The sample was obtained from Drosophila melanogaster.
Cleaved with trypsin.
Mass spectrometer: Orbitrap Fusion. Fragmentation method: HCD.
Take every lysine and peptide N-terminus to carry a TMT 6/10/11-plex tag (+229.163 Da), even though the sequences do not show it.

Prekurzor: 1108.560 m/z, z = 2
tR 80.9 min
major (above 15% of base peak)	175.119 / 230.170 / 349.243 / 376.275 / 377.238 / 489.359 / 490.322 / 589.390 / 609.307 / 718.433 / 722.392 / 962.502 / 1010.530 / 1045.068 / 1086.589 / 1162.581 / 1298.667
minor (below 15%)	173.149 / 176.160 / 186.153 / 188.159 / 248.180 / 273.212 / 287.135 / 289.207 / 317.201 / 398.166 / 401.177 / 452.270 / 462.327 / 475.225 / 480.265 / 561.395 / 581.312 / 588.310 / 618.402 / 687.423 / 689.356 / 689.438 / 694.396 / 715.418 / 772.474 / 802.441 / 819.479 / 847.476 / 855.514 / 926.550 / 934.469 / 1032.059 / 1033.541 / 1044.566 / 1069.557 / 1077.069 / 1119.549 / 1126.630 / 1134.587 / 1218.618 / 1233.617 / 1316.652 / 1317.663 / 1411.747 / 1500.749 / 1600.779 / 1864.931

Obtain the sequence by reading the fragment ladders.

The precursor at m/z 1108.560, charge 2+, has a neutral mass of 2215.105 Da.

The y series goes from the C-terminus, and its starting value is water plus a proton (19.018):
y1 376.275: +357.257 = K(+229.16)
y2 489.359: +113.084 = L/I
y3 618.402: +129.043 = E
y4 689.438: +71.036 = A
MH+ exceeds the last y ion by 1526.67, corresponding to a gap (residues unknown)

b series, read from the N-terminus, beginning at a proton (1.007):
b1 377.238: +376.231 = F with the terminal +229.16
b2 490.322: +113.084 = L/I
b3 589.390: +99.068 = V
b4 718.433: +129.043 = E
b5 847.476: +129.043 = E
b6 962.502: +115.026 = D
b7 1033.541: +71.039 = A
b8 1162.581: +129.040 = E
b9 1233.617: +71.036 = A

Joining the ladders at b 1233.617 and y 689.438: 294.06 = tentatively M(+15.99) + M(+15.99)

These steps get as far as FLVEEDAEA[294.06]AELK, leaving the gaps open. Leu and Ile weigh the same, so both are written L.

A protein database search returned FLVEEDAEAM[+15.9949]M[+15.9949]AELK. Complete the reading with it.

The gap of 294.06 is M[+15.9949]M[+15.9949], calculated 294.071.
Total: 2215.116 Da calculated, 2215.105 Da from the precursor.

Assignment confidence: probable
Fragment assignments: 376.275 y1+; 489.359 y2+; 618.402 y3+; 689.438 y4+; 377.238 b1+; 490.322 b2+; 589.390 b3+; 718.433 b4+; 847.476 b5+; 962.502 b6+; 1033.541 b7+; 1162.581 b8+; 1233.617 b9+; 772.474 y5-CH4SO+; 1316.652 b10-CH4SO+; 349.243 a1+; 462.327 a2+; 561.395 a3+; 819.479 a5+; 1134.587 a8+; 230.170 cleaved tag; 1317.663 b10-CH4SO+ isotope